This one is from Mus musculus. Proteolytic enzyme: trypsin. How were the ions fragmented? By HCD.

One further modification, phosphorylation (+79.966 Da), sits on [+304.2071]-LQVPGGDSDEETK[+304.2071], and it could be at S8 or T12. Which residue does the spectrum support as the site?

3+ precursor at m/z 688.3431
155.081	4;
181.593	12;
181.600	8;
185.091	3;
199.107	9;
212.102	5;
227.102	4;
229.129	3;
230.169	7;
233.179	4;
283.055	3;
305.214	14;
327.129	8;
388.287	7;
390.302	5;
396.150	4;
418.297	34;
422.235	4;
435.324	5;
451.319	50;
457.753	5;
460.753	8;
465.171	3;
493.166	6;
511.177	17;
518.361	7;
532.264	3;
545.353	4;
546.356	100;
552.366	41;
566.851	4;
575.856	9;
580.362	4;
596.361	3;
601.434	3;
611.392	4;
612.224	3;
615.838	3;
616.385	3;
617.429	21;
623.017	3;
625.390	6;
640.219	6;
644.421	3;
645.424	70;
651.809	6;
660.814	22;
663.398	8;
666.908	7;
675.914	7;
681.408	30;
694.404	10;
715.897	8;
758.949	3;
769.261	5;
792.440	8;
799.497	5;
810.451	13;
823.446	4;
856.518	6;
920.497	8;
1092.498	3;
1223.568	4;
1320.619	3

The peptide is [+304.2071]-LQVPGGDS[+79.9663]DEETK[+304.2071], with the modification on S8. Agreement with y2 at 552.366, y3 at 681.408 and y4 at 810.451 is found for S8 but not for T12.

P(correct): 99%
Fragment assignments: b2 at 546.356, b3 at 645.424, y1 at 451.319, y2 at 552.366, b1 at 418.297, y3 at 681.408, y10-H3PO4++ at 660.814, a3 at 617.429, cleaved tag at 305.214, y4 at 810.451, int(PGGD) at 327.129, y3-H2O at 663.398, y4-H2O at 792.440, a2 at 518.361, b6 at 856.518, int(PGG) at 212.102, b5 at 799.497, a1 at 390.302, int(PG) at 155.081, y9-H3PO4 at 1223.568, y10-H3PO4 at 1320.619